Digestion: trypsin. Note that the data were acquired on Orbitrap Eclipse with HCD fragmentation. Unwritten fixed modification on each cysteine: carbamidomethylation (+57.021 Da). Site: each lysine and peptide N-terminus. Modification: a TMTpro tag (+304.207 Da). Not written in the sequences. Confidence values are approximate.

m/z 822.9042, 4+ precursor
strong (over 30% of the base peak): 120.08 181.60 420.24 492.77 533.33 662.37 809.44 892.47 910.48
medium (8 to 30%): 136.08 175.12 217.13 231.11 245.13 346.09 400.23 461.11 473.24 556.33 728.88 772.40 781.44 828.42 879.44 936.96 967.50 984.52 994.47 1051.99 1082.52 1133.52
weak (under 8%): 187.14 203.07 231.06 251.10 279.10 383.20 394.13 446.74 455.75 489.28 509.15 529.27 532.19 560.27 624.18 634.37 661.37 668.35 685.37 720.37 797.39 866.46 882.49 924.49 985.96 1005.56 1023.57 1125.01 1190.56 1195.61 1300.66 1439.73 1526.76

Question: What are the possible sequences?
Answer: DLEFTIYDDDDVSPFLDGLEERPQR
ID confidence: 0.99

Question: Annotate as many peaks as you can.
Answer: {"175.12": "y1", "400.23": "y3", "556.33": "y4", "685.37": "y5", "984.52": "y8", "492.77": "y8 2+", "728.88": "y12 2+", "772.40": "y13 2+", "879.44": "y15 2+", "936.96": "y16 2+", "994.47": "y17 2+", "1051.99": "y18 2+", "1133.52": "y19 2+", "420.24": "b1", "533.33": "b2", "662.37": "b3", "809.44": "b4", "910.48": "b5", "1023.57": "b6", "383.20": "y3-NH3", "668.35": "y5-NH3", "797.39": "y6-NH3", "455.75": "y7-NH3 2+", "967.50": "y8-NH3", "1082.52": "y9-NH3", "1195.61": "y10-NH3", "1439.73": "y12-NH3", "720.37": "y12-NH3 2+", "1526.76": "y13-NH3", "985.96": "y17-NH3 2+", "1125.01": "y19-NH3 2+", "892.47": "b5-H2O", "1005.56": "b6-H2O", "634.37": "a3", "781.44": "a4", "882.49": "a5", "203.07": "int(DD-CO)", "217.13": "int(PF-CO)", "231.06": "int(DD)", "245.13": "int(PF)", "251.10": "int(YD-CO)", "279.10": "int(YD)", "346.09": "int(DDD)", "394.13": "int(YDD)", "461.11": "int(DDDD)", "473.24": "int(PFLD)", "509.15": "int(YDDD)", "120.08": "imm F", "136.08": "imm Y"}

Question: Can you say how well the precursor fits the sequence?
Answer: A theoretical m/z of 822.9021 puts the error at +2.5 ppm.

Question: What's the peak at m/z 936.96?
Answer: At m/z 936.96: y16 2+, corresponding to the last 16 residues (DDVSPFLDGLEERPQR), charge 2+.

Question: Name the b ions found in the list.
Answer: b1, b2, b3, b4, b5 and b6.

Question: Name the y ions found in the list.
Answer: y1, y3, y4, y5, y8, y12, y13, y15, y16, y17, y18 and y19.